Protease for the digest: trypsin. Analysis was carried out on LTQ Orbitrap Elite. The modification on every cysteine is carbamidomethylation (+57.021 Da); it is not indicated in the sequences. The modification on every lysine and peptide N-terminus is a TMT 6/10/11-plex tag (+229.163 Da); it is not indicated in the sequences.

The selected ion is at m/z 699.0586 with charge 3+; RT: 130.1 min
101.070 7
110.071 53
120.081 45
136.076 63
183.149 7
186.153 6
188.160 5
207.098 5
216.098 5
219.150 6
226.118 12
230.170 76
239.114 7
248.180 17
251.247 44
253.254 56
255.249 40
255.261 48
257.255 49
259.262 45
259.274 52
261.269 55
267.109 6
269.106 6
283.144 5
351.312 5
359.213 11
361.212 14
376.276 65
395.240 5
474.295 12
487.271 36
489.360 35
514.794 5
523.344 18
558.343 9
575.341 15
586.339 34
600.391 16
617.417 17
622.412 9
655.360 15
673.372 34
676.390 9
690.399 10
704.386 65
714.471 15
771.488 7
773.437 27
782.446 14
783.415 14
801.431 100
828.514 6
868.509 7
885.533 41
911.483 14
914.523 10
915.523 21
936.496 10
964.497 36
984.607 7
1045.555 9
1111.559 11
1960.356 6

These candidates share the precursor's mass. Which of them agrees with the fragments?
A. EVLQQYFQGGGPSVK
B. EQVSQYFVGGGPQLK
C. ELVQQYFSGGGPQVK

Best fit: B
How many b and y ions match? 2 for A, 15 for B and 2 for C.

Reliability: near certain, 99%
Interpreted peaks: y(1) (376.276) | y(2) (489.360) | y(3) (617.417) | y(4) (714.471) | y(5) (771.488) | y(6) (828.514) | y(7) (885.533) | y(8) (984.607) | b(1) (359.213) | b(2) (487.271) | b(3) (586.339) | b(4) (673.372) | b(5) (801.431) | b(6) (964.497) | b(7) (1111.559) | y(3)-NH3 (600.391) | y(7)-NH3 (868.509) | b(4)-H2O (655.360) | b(5)-H2O (783.415) | a(3) (558.343) | a(5) (773.437) | a(6) (936.496) | int(SQ) (216.098) | int(PQ) (226.118) | imm. Q (101.070) | imm. F (120.081) | imm. Y (136.076) | intact tag (230.170)